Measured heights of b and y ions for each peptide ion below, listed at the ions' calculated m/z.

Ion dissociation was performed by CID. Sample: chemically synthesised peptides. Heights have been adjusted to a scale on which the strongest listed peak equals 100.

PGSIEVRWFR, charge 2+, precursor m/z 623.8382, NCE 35
[175.119, 4%] (y_1)
[242.114, 27%] (b_3)
[322.187, 14%] (y_2)
[355.198, 11%] (b_4)
[370.208, 2%] (b_7++)
[382.222, 83%] (y_5++)
[446.743, 9%] (y_6++)
[463.248, 7%] (b_8++)
[484.240, 42%] (b_5)
[503.285, 18%] (y_7++)
[508.267, 83%] (y_3)
[536.782, 11%] (b_9++)
[546.801, 48%] (y_8++)
[575.312, 51%] (y_9++)
[583.309, 17%] (b_6)
[664.368, 12%] (y_4)
[739.410, 52%] (b_7)
[763.436, 99%] (y_5)
[892.479, 11%] (y_6)
[925.489, 19%] (b_8)
[1005.563, 3%] (y_7)
[1072.557, 100%] (b_9)
[1092.595, 4%] (y_8)
[1149.616, 3%] (y_9)

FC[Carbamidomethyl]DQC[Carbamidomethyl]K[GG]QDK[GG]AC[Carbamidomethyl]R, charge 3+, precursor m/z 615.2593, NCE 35
[175.119, 3%] (y_1)
[308.106, 23%] (b_2)
[324.666, 3%] (y_4++)
[335.150, 9%] (y_2)
[382.179, 3%] (y_5++)
[406.187, 18%] (y_3)
[423.133, 14%] (b_3)
[446.209, 3%] (y_6++)
[477.184, 4%] (b_6++)
[541.213, 7%] (b_7++)
[551.192, 16%] (b_4)
[567.278, 25%] (y_7++)
[647.293, 28%] (y_8++)
[648.325, 22%] (y_4)
[711.223, 31%] (b_5)
[719.796, 7%] (b_9++)
[755.314, 6%] (b_10++)
[763.352, 23%] (y_5)
[768.836, 100%] (y_10++)
[835.329, 3%] (b_11++)
[848.851, 30%] (y_11++)
[891.410, 11%] (y_6)
[953.360, 3%] (b_6)
[1081.419, 2%] (b_7)
[1196.446, 2%] (b_8)

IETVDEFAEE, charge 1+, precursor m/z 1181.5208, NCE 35
[443.250, 4%] (b_4)
[495.209, 5%] (y_4)
[558.277, 5%] (b_5)
[624.251, 8%] (y_5)
[687.320, 22%] (b_6)
[739.278, 16%] (y_6)
[834.388, 43%] (b_7)
[838.346, 9%] (y_7)
[905.425, 43%] (b_8)
[939.394, 16%] (y_8)
[1034.468, 100%] (b_9)
[1068.437, 3%] (y_9)

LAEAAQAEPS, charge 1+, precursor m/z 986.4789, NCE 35
[385.208, 2%] (b_4)
[456.245, 2%] (b_5)
[584.304, 9%] (b_6)
[655.341, 15%] (b_7)
[673.315, 4%] (y_7)
[784.384, 100%] (b_8)
[881.436, 3%] (b_9)

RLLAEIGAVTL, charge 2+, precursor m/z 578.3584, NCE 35
[233.150, 34%] (y_2)
[332.218, 5%] (y_3)
[383.277, 2%] (b_3)
[412.753, 9%] (b_8++)
[454.314, 3%] (b_4)
[460.277, 7%] (y_5)
[462.287, 33%] (b_9++)
[512.811, 100%] (b_10++)
[583.356, 2%] (b_5)
[696.440, 14%] (b_6)
[702.403, 1%] (y_7)
[753.462, 3%] (b_7)
[773.440, 1%] (y_8)
[824.499, 23%] (b_8)
[923.567, 70%] (b_9)
[1024.615, 3%] (b_10)